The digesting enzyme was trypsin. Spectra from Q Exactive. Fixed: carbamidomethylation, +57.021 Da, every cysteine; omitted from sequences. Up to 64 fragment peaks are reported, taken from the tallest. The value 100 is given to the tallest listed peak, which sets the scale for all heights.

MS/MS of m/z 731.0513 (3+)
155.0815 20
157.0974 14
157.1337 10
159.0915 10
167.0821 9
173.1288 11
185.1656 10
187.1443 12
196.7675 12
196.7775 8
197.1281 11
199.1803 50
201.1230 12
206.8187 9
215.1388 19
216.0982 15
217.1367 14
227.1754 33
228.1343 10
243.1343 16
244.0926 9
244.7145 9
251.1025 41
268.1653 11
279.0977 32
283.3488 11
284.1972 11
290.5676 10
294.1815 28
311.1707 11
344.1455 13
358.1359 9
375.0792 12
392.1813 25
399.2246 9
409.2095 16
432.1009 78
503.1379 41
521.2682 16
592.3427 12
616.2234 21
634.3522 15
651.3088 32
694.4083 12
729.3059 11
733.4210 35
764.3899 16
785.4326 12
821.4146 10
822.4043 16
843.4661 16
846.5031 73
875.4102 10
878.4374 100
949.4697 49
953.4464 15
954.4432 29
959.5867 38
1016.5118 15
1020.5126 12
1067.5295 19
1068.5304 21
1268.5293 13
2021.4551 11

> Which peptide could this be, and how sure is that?
LLGVETVMLTNAAGGLNQDFK, probability 0.99

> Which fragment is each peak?
199.1803 (a2) | 227.1754 (b2) | 228.1343 (int. GGL) | 284.1972 (b3) | 294.1815 (y2) | 358.1359 (int. NQD) | 392.1813 (y3-NH3) | 399.2246 (int. LGVE) | 409.2095 (y3) | 651.3088 (y5) | 694.4083 (b7-H2O) | 764.3899 (y6) | 821.4146 (y7) | 843.4661 (b8) | 878.4374 (y8) | 949.4697 (y9) | 1020.5126 (y10)

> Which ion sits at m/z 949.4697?
m/z 949.4697 is assigned as y9, that is, the last 9 residues (AGGLNQDFK), charge 1+.

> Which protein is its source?
Purine nucleoside phosphorylase (A0A8C4HG48), residues 109 to 129; the same sequence is also encoded elsewhere (other genes: 1).

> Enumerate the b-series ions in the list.
b2, b3 and b8.

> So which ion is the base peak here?
The m/z 878.4374 peak is y8, meaning the last 8 residues (GGLNQDFK), charge 1+.